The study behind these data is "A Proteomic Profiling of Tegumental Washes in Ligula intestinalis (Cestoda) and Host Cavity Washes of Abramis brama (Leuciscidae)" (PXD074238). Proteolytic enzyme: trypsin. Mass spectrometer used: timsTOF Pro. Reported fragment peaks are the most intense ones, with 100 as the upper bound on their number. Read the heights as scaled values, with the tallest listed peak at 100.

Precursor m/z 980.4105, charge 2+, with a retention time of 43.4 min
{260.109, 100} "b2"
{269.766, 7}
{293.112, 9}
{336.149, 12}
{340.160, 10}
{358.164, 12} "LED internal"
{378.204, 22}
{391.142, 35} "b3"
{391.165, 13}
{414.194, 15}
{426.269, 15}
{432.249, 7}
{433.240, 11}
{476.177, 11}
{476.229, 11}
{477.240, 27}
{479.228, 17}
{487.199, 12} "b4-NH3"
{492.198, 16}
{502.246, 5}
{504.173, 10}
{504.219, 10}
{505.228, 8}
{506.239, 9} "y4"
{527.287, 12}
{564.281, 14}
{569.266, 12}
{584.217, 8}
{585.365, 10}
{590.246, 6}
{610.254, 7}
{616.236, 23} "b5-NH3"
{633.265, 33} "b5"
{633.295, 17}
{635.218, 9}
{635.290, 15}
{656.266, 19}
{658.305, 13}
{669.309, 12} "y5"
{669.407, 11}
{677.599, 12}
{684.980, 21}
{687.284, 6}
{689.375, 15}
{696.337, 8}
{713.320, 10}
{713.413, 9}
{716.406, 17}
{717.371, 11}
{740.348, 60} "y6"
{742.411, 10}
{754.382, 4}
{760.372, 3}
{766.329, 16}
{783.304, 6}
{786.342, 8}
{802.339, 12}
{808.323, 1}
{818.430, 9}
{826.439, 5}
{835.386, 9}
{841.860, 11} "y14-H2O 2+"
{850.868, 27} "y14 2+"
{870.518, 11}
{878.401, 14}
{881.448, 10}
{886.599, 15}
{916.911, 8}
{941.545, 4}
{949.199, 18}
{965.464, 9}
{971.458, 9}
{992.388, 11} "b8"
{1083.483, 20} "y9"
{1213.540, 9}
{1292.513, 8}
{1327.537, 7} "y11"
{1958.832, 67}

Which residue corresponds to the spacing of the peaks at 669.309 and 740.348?
It works out to 71.039, which fits alanine (A) (residue mass 71.037).

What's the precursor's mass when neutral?
Taking the proton mass 1.00728 off the m/z and then multiplying by 2 gives 1958.806 Da.

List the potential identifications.
* MQMLEDEDDLAYETEK (99%)

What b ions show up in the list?
b2, b3, b5 and b8.